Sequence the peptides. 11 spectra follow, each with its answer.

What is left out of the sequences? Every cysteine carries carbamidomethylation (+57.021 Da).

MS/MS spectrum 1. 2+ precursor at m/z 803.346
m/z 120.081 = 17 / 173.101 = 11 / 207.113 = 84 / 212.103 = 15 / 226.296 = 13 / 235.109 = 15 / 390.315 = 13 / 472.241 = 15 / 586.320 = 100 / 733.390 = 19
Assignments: y5 (586.32) | y6 +F (733.39) | b2 +SF (235.11) | y4-NH3 (472.24) | a2 (207.11) | int. PN (212.10) | imm. F (120.08)
Putative peptide: SFDCDTFFPNIDK (prob. 0.90)

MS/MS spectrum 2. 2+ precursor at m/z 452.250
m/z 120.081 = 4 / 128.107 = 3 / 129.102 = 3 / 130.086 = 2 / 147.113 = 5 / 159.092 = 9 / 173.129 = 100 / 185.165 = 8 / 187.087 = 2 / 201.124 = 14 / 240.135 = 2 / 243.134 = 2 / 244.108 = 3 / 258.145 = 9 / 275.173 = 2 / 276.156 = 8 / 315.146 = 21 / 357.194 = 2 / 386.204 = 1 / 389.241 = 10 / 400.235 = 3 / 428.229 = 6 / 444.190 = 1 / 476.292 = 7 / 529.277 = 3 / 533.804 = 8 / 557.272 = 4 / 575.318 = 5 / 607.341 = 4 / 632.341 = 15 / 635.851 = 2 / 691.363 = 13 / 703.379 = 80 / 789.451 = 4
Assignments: y1 +K (147.11) | y2 +E (276.16) | y3 +L (389.24) | y4 +W (575.32) | y5 +G (632.34) | y6 +A (703.38) | b2 +SI (201.12) | y1-H2O (129.10) | y1-NH3 (130.09) | y2-H2O (258.15) | a2 (173.13) | int. LE (243.13) | int. GW (244.11) | int. AGW (315.15) | int. GWL (357.19) | int. IAGW (428.23) | imm. W (159.09)
Putative peptide: SIAGWLEK (prob. 0.99)

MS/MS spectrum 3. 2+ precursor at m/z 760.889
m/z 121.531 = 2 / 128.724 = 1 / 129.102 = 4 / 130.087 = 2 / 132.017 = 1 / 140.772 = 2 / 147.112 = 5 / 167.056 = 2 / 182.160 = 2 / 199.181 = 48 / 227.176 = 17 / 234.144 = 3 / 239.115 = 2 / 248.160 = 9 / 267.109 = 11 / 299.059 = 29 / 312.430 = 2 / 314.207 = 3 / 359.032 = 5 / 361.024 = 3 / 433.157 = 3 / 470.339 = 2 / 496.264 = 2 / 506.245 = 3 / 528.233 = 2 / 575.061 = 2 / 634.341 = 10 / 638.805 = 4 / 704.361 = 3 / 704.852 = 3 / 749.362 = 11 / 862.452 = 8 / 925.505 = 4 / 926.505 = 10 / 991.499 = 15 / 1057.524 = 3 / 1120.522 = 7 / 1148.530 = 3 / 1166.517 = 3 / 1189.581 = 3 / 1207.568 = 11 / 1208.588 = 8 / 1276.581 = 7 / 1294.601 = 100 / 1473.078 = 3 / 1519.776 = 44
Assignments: y1 +K (147.11) | y2 +T (248.16) | y4 +EE (506.25) | y5 +K (634.34) | y6 +D (749.36) | y7 +I (862.45) | y8 +E (991.50) | y9 +E (1120.52) | y10 +S (1207.57) | y11 +S (1294.60) | b2 +LI (227.18) | b3 +S (314.21) | y1-H2O (129.10) | y1-NH3 (130.09) | y11-H2O (1276.58) | y11-H2O++ (638.81) | a2 (199.18) | int. SSEE (433.16)
Putative peptide: LISSEEIDKEETK (prob. 0.99)

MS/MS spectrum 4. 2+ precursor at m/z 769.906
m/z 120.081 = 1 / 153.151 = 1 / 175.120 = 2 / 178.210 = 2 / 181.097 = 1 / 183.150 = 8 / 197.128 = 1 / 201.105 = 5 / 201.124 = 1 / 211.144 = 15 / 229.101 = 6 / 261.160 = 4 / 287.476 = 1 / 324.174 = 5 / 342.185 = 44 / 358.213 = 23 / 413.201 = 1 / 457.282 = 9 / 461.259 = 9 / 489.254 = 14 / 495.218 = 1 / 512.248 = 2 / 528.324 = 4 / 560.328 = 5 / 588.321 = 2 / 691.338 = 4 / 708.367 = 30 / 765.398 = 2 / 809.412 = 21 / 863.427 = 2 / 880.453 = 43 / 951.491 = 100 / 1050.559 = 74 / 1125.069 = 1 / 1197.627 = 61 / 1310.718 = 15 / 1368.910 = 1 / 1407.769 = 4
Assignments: y1 +R (175.12) | y4 +YSS (512.25) | y6 +PV (708.37) | y7 +T (809.41) | y8 +A (880.45) | y9 +A (951.49) | y10 +V (1050.56) | y11 +F (1197.63) | y12 +L (1310.72) | y13 +P (1407.77) | b2 +MP (229.10) | b3 +L (342.19) | b4 +F (489.25) | b5 +V (588.32) | y4-NH3 (495.22) | y6-NH3 (691.34) | y8-NH3 (863.43) | b3-H2O (324.17) | a2 (201.11) | a4 (461.26) | a5 (560.33) | int. PL-CO (183.15) | int. PV (197.13) | int. PL (211.14) | int. LF (261.16) | int. PLF (358.21) | int. PLFV (457.28) | imm. F (120.08)
Putative peptide: MPLFVAATPVYSSR (prob. 0.99)

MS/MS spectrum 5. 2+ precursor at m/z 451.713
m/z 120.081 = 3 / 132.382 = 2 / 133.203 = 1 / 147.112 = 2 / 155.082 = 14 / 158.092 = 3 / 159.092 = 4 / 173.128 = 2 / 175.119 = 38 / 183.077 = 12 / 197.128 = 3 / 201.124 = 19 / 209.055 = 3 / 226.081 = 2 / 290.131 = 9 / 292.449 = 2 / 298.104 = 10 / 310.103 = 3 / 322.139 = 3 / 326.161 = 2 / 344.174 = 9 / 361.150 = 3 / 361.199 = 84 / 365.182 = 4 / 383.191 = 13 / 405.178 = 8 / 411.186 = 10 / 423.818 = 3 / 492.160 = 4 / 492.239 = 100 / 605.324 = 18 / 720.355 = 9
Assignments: y1 +R (175.12) | y2 +W (361.20) | y3 +M (492.24) | y4 +L (605.32) | y5 +D (720.36) | b2 +[Gln->pyro-Glu]-QA (183.08) | b3 +D (298.10) | b4 +L (411.19) | y1-NH3 (158.09) | y2-NH3 (344.17) | a2 (155.08) | a4 (383.19) | imm. W (159.09)
Putative peptide: [Gln->pyro-Glu]-QADLMWR (prob. 0.99)

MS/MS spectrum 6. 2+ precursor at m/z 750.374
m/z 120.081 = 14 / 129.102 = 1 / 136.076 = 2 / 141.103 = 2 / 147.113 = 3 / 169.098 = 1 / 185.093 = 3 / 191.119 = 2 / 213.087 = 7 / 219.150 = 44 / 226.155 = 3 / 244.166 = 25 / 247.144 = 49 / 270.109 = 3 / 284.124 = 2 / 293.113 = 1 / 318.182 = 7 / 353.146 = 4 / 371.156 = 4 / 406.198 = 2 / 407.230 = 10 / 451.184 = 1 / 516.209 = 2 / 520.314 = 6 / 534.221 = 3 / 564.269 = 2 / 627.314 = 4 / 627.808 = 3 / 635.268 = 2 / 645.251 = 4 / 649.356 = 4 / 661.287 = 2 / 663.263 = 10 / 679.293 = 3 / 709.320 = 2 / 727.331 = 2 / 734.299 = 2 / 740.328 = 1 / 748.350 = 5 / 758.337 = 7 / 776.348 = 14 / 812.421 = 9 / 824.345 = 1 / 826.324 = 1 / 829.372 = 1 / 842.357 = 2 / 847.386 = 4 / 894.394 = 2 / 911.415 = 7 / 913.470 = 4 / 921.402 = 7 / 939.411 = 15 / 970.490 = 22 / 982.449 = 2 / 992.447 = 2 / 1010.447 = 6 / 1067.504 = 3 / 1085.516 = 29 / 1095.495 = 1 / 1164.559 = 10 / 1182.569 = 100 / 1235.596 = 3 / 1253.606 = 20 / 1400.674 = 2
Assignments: y1 +K (147.11) | y2 +P (244.17) | y3 +Y (407.23) | y4 +L (520.31) | y5 +E (649.36) | y6 +Y (812.42) | y7 +T (913.47) | y8 +G (970.49) | y9 +D (1085.52) | y10 +P (1182.57) | y11 +A (1253.61) | y12 +F (1400.67) | b2 +VF (247.14) | b3 +A (318.18) | y1-H2O (129.10) | y2-H2O (226.16) | y9-H2O (1067.50) | y10-H2O (1164.56) | y11-H2O (1235.60) | a2 (219.15) | int. AP-CO (141.10) | int. AP (169.10) | int. PD-CO (185.09) | int. PD (213.09) | int. PDG (270.11) | int. APD (284.12) | int. YE (293.11) | int. PDGT (371.16) | int. YEL (406.20) | int. GTYE (451.18) | int. PDGTY (534.22) | int. PDGTYE (663.26) | imm. F (120.08) | imm. Y (136.08)
Putative peptide: VFAPDGTYELYPK (prob. 0.99)

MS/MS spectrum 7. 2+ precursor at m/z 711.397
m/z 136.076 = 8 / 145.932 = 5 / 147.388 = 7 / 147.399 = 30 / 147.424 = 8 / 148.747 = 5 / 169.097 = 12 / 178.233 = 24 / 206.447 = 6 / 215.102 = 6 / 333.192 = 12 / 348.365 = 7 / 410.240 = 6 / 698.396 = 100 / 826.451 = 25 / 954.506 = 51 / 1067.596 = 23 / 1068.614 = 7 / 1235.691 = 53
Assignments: y6 (698.40) | y7 +Q (826.45) | y8 +Q (954.51) | y9 +L (1067.60) | y11 +PA (1235.69) | b2-H2O (169.10) | int. PALQ (410.24)
Putative peptide: VSPALQQPQVAQR (prob. 0.90)

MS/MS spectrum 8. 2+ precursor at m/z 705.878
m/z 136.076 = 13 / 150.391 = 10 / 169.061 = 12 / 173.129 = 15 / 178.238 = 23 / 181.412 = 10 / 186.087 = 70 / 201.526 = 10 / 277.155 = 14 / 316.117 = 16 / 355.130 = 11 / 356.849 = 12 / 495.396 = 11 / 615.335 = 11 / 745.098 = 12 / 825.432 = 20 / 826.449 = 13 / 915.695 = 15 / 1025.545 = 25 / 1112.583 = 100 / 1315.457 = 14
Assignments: y7 (825.43) | y9 +SL (1025.55) | y10 +S (1112.58) | b2 +AN (186.09) | b2-NH3 (169.06) | imm. Y (136.08)
Putative peptide: ANISSLLSEVSYK (prob. 0.90)

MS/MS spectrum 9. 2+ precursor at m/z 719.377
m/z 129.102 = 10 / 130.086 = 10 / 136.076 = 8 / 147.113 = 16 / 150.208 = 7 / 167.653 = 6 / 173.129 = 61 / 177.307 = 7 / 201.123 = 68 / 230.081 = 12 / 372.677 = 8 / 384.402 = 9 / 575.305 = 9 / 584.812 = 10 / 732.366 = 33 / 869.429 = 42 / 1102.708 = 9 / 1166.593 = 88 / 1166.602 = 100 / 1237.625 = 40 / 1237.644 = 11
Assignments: y1 +K (147.11) | y6 (732.37) | y7 +H (869.43) | y10 +PSI (1166.59) | y11 +A (1237.63) | b2 +SL (201.12) | y1-H2O (129.10) | y1-NH3 (130.09) | a2 (173.13) | imm. Y (136.08)
Putative peptide: SLAPSIHGHDYIK (prob. 0.90)

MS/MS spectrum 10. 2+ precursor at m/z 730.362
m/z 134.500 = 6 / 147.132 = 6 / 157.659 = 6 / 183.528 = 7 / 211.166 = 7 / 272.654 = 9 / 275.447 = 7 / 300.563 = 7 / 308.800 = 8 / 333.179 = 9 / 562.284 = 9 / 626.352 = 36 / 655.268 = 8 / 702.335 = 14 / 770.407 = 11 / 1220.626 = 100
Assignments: y3 +GEK (333.18) | y6 +PPV (626.35) | y8 +GS (770.41) | y11++ +PQQ (562.28) | y12 +P (1220.63)
Putative peptide: [Gln->pyro-Glu]-QQPPQQGSPPVGEK (prob. 0.90)

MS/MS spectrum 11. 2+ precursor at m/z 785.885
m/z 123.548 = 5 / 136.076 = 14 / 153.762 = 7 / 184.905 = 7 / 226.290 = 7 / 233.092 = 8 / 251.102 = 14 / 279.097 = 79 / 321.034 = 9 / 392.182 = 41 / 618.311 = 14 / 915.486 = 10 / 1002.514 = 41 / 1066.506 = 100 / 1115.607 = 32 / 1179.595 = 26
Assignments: y5 (618.31) | y9 (1066.51) | y10 +L (1179.60) | b2 +YD (279.10) | b3 +L (392.18) | y8-CH4SO (915.49) | y9-CH4SO (1002.51) | a2 (251.10) | imm. Y (136.08)
Putative peptide: YDLLSTM[Oxidation]INDLEK (prob. 0.90)

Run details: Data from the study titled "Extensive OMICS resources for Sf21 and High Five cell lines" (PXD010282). Organisms in this study: Spodoptera frugiperda and Trichoplusia ni. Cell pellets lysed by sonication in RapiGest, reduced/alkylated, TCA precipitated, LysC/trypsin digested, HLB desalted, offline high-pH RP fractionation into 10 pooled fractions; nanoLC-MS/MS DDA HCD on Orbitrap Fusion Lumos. Proteolysis: trypsin. Charge deconvolution was applied to those fragments whose charge was readable.